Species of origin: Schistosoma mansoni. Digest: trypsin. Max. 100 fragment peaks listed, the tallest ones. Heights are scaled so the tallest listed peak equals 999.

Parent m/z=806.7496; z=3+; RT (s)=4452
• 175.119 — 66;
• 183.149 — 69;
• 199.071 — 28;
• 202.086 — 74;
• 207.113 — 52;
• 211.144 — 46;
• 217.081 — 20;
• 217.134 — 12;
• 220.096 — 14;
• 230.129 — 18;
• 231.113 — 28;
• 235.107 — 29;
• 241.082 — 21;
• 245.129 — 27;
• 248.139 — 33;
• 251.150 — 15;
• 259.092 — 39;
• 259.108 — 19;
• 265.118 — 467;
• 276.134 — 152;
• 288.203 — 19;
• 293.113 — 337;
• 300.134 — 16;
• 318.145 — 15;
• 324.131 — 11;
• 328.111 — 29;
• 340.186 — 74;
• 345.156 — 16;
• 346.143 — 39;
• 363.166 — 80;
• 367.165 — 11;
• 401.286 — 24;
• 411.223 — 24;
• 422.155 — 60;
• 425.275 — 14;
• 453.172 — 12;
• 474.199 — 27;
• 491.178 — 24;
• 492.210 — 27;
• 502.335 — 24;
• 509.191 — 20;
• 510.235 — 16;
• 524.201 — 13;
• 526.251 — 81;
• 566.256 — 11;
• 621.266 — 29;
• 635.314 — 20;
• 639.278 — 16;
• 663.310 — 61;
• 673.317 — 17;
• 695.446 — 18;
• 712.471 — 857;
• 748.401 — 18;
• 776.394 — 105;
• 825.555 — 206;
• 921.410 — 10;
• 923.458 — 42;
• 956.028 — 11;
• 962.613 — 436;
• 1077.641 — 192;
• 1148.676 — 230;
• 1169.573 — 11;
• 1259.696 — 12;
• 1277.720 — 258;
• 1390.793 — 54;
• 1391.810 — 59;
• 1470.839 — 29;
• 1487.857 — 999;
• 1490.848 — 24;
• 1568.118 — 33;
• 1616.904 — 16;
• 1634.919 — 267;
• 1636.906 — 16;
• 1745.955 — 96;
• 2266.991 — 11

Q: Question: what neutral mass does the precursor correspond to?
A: In daltons, 2417.227, from (m/z − 1.00728) × 3.

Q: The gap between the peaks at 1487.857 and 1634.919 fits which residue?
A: Observed 147.062, residue mass 147.068, matched to phenylalanine (F).

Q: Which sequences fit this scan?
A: YEESFQFPIEADHLPLTILR
How sure: 0.99

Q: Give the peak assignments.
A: 175.12: y1, 288.20: y2, 401.29: y3, 502.34: y4, 712.47: y6, 825.56: y7, 962.61: y8, 1077.64: y9, 1148.68: y10, 1277.72: y11, 1390.79: y12, 1487.86: y13, 1634.92: y14, 293.11: b2, 422.16: b3, 509.19: b4, 695.45: y6-17, 1470.84: y13-17, 1616.90: y14-18, 1745.96: y15-17, 491.18: b4-18, 265.12: a2, 183.15: int(PI-28), 199.07: int(ES-18), 207.11: int(SF-28), 211.14: int(PI), 217.08: int(ES), 217.13: int(FP-28), 235.11: int(SF), 241.08: int(EE-18), 245.13: int(FP), 248.14: int(FQ-28), 251.15: int(HL), 259.09: int(EE), 276.13: int(FQ), 324.13: int(ADH), 340.19: int(PIE), 345.16: int(SFQ-18), 363.17: int(SFQ), 411.22: int(PIEA), 425.28: int(LPLT), 453.17: int(EADH), 492.21: int(ESFQ), 510.24: int(SFQF), 526.25: int(PIEAD), 663.31: int(PIEADH)